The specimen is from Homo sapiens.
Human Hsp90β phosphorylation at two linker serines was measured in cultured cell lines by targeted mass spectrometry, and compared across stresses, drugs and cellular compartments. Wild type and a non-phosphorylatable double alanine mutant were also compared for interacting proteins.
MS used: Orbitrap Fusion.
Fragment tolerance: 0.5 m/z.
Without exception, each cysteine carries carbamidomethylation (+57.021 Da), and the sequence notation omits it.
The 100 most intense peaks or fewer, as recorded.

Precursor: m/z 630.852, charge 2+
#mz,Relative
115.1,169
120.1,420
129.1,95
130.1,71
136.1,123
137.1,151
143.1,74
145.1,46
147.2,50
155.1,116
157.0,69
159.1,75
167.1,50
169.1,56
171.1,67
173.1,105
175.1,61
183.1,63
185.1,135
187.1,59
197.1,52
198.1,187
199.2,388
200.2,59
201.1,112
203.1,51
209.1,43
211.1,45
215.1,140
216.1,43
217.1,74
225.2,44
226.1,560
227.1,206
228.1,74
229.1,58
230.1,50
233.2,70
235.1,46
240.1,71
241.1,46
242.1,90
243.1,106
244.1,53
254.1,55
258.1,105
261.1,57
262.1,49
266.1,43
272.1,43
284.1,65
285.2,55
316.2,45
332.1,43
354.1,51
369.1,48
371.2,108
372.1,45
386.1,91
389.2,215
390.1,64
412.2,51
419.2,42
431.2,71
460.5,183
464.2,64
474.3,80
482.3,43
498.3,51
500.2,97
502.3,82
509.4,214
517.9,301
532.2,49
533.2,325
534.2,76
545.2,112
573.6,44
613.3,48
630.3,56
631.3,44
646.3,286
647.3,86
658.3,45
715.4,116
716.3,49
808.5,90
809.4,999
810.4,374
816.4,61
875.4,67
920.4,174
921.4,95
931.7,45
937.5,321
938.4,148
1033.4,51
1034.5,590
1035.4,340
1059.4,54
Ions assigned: 120.1 -> Imm-F, 136.1 -> Imm-Y, 167.1 -> y1-H2O, 185.1 -> y1, 199.2 -> a2, 209.1 -> b2-H2O, 227.1 -> b2, 254.1 -> y2-H2O, 272.1 -> y2, 369.1 -> y3-NH3, 386.1 -> y3, 517.9 -> y8++, 533.2 -> y4, 534.2 -> y4 isotope, 646.3 -> y5, 647.3 -> y5 isotope, 809.4 -> y6, 810.4 -> y6 isotope, 875.4 -> b7, 920.4 -> y7-NH3, 921.4 -> y7-NH3 isotope, 937.5 -> y7, 938.4 -> y7 isotope, 1034.5 -> y8, 1035.4 -> y8 isotope, 1059.4 -> b9-NH3
Candidates:
* ILPQYIFNSR[Label:13C(6)15N(4)] (99%)
Calculated mass: 1259.6902 Da | Matched intensity: 49% | Organism: Homo sapiens | Measured neutral mass: 1259.689 Da